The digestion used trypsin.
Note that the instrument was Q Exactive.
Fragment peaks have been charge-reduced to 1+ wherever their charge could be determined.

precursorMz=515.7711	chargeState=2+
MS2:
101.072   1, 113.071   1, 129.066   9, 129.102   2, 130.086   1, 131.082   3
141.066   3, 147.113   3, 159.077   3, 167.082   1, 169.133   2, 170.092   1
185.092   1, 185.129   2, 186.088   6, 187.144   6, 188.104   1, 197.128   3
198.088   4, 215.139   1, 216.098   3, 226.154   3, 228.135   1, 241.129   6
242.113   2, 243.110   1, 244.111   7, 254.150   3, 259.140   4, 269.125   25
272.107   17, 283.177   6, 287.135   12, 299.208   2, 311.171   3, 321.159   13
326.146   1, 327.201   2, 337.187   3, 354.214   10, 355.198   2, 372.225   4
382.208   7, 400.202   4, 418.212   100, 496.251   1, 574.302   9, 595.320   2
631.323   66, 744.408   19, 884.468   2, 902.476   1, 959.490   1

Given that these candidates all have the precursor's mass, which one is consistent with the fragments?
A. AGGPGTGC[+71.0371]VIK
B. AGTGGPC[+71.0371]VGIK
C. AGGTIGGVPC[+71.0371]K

The answer is C, AGGTIGGVPC[+71.0371]K.

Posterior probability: 0.90
Fragment annotation: 418.21 is y(3), 631.32 is y(6), 269.13 is b(4)-H2O, 744.41 is y(7), 272.11 is internal-PC[+71.0371], 321.16 is y(2), 287.14 is b(4), 129.07 is b(2), 574.30 is y(5), 244.11 is internal-PC[+71.0371]-CO, 382.21 is b(5)-H2O, 186.09 is b(3), 187.14 is internal-TI-CO, 198.09 is internal-GGT-H2O, 400.20 is y(3)-H2O, 259.14 is a(4), 254.15 is internal-GVP, 131.08 is internal-GT-CO, 311.17 is internal-GGVP, 159.08 is internal-GT, 147.11 is y(1), 197.13 is internal-VP, 141.07 is internal-GT-H2O, 216.10 is internal-GGT, 595.32 is b(8)-H2O, 129.10 is y(1)-H2O, 169.13 is internal-VP-CO, 327.20 is internal-IGGV, 884.47 is y(9)-H2O, 130.09 is y(1)-NH3, 496.25 is b(7)-H2O, 101.07 is a(2), 215.14 is internal-TI, 959.49 is y(10), 228.14 is internal-IGG, 902.48 is y(9)